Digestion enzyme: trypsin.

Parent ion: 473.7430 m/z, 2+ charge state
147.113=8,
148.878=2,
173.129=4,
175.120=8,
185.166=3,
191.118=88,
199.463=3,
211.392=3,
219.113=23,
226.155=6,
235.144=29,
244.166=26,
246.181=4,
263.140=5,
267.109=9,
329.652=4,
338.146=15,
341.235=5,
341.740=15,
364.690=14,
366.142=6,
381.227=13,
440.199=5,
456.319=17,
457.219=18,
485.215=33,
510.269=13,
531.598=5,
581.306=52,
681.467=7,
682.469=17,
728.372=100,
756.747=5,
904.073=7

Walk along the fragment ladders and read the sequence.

For the precursor at m/z 473.7430 in charge state 2+, the neutral mass is 945.471 Da.

y ions: C-terminus first, starting mass water plus a proton (19.018):
y1 147.113: +128.095 = K
y2 244.166: +97.053 = P
y3 381.227: +137.061 = H
y4 510.269: +129.042 = E
y5 581.306: +71.037 = A
y6 728.372: +147.066 = F
Going from the last y ion to the whole peptide (MH+): 218.11 = a gap that fits A + F (order open)

So far the sequence reads <218.11>FAEHPK, with masses in place of the unread parts.

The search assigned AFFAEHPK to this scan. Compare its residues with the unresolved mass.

- AF: calculated 218.106, observed 218.11
The peptide's calculated mass is 945.471 Da.

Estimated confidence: 99%
Peak annotations:
- 147.113: y1
- 191.118: a2
- 219.113: b2
- 226.155: y2-18
- 244.166: y2
- 267.109: int(EH)
- 338.146: int(AEH)
- 364.690: y6^2
- 381.227: y3
- 485.215: int(FAEH)
- 510.269: y4
- 581.306: y5
- 728.372: y6